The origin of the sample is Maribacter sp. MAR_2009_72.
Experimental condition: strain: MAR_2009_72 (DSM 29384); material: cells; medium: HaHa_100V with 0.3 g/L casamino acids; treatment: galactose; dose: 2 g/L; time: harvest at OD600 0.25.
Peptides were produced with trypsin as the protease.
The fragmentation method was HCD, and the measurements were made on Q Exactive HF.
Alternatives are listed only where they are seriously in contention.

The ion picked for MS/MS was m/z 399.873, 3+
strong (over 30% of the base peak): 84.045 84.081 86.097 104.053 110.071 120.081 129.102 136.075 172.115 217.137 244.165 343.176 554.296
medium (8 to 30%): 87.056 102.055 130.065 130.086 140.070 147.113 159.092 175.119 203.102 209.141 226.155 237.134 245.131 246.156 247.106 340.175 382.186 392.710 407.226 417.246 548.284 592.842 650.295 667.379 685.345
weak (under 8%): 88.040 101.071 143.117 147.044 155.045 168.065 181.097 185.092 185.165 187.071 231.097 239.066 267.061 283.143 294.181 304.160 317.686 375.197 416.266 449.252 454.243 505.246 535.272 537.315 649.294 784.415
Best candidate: NGELVHMIER [confident, 99%]
PTMs: none | Elemental formula: C50H84N16O16S | Bonds covered: 7 of 9 | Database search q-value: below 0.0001 | Source protein: Bacilliredoxin, YphP/YqiW family (SAMN05192540_1327, A0A1H4LJ39) | Location: 104-113 | Order not shown by the fragments: N1-E3
Fragment matches: y1 (175.119); y2 (304.160); y3 (417.246); y4 (548.284); y5 (685.345); y5++ (343.176); y6 (784.415); y6++ (392.710); y7++ (449.252); b2-NH3 (155.045); a1 (87.056); immonium E-H2O (84.045); immonium L/I (86.097); immonium E (102.055); immonium M (104.053); immonium H (110.071)